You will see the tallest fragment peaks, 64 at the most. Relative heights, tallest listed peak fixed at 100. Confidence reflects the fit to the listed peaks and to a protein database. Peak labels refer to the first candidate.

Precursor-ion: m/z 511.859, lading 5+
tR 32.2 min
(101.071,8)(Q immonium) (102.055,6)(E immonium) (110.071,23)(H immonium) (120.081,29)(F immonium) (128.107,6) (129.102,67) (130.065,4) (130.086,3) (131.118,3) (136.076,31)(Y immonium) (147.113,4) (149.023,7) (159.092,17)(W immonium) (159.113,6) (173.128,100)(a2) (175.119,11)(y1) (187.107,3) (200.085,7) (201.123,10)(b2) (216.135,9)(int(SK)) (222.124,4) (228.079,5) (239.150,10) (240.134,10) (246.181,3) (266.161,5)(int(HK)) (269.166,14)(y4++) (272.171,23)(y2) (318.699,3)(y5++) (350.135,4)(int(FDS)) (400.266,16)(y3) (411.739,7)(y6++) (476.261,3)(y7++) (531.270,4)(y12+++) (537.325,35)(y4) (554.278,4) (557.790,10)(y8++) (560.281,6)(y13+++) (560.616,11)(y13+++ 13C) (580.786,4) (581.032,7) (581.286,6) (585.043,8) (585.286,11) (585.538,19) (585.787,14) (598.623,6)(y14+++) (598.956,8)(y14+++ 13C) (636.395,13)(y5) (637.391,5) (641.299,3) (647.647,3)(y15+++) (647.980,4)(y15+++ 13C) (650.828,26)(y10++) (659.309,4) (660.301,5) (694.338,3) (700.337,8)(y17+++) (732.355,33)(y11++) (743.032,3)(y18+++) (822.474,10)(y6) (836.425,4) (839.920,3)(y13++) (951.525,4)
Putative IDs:
- SLQKGTFDSKYGEYEWVHKPR (confidence 99%)
Mods: none
Formula: C117H171N31O34
Theoretical neutral mass: 2554.2605 Da
Share of listed intensity explained: 67%
Bond coverage: 17 of 20
From protein: Ribosome production factor 1 (RPF1, Q9H9Y2)
Organism: Homo sapiens
Neutral mass: 2554.259 Da

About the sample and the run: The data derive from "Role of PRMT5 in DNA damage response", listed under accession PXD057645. Organism of origin: Homo sapiens. Digestion enzyme: trypsin. Mass spectrometer: Orbitrap Exploris 240. Fragmentation method: HCD.